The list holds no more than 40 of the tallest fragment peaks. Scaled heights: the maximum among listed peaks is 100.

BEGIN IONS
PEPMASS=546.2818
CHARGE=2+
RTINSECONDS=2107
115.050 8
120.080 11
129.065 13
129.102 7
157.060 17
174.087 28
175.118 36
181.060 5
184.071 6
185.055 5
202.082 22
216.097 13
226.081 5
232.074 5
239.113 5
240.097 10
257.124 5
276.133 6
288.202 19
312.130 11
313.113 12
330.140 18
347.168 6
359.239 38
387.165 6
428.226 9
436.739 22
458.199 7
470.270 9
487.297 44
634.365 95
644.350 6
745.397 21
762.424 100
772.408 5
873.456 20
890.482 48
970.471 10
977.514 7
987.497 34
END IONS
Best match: NSQQFQALR
Probability: 0.99
Modified residues: none
Formula: C46H74N16O15
Monoisotopic mass: 1090.5520 Da
Precursor error: -2.7 ppm
Explained intensity: 78%
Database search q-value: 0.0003
Order not fixed by the main ion series: none
Ion assignments: F immonium (120.080), a2+ (174.087), y1+ (175.118), b2-H2O+ (184.071), b2-NH3+ (185.055), b2+ (202.082), internal SQ (216.097), internal QQ (257.124), internal QF (276.133), y2+ (288.202), b3-H2O+ (312.130), b3-NH3+ (313.113), b3+ (330.140), internal FQA (347.168), y3+ (359.239), b4+ (458.199), y4-NH3+ (470.270), y4+ (487.297), y5+ (634.365), y6-NH3+ (745.397), y6+ (762.424), y7-NH3+ (873.456), y7+ (890.482), y8+ (977.514)

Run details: The peptides come from proteins digested with trypsin. MS2 spectra: HCD, acquired on Orbitrap Exploris 480.